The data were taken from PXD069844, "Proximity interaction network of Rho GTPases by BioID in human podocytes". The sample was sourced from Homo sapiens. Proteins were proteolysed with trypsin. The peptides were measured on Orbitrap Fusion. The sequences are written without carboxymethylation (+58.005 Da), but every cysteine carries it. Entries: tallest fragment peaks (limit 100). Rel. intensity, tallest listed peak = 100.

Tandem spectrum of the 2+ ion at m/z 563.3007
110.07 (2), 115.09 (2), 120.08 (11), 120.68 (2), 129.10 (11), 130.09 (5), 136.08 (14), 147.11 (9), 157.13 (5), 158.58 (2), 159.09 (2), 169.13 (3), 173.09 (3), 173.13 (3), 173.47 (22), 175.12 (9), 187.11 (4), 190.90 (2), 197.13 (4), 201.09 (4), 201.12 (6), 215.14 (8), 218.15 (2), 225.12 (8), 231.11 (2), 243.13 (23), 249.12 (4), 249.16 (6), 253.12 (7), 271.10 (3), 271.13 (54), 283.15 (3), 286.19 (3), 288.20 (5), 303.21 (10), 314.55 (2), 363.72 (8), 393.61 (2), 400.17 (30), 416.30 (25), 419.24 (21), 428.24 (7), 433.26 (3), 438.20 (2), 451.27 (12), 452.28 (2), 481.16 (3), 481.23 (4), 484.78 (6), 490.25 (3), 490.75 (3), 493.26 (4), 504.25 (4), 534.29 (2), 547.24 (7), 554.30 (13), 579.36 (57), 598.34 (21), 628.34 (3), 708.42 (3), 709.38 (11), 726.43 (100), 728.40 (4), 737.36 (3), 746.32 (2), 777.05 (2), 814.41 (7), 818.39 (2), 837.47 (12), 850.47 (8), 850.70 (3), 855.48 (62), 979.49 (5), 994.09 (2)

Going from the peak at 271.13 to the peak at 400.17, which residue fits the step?
Measured gap 129.04 versus residue mass 129.04: a match to glutamate (E).

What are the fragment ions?
y5: 726.43
y6: 855.48
y4: 579.36
b2: 271.13
b3: 400.17
y3: 416.30
a2: 243.13
y6-H2O²⁺: 419.24
immonium Y: 136.08
prec-H2O²⁺: 554.30
y6-H2O: 837.47
immonium F: 120.08
y1-H2O: 129.10
y2: 303.21
y1: 147.11
y5²⁺: 363.72
b2-H2O: 253.12
y6²⁺: 428.24
b4: 547.24
y7²⁺: 484.78
b7: 979.49
y1-NH3: 130.09
b7²⁺ M+1: 490.75
y2-NH3: 286.19
internal-YLR: 433.26
b7²⁺: 490.25

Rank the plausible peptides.
(+27.99)-ELEFYLRK
Confidence in the match: fairly confident
Close rivals: -

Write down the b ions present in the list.
b2, b3, b4 and b7.

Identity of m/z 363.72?
The peak at m/z 363.72 is assigned to y5²⁺, which represents the last 5 residues (FYLRK), charge 2+.

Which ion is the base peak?
The peak at m/z 726.43 is assigned to y5, which represents the last 5 residues (FYLRK), charge 1+.

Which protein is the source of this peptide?
Small ribosomal subunit protein eS8 (RPS8, P62241), residues 194 to 201.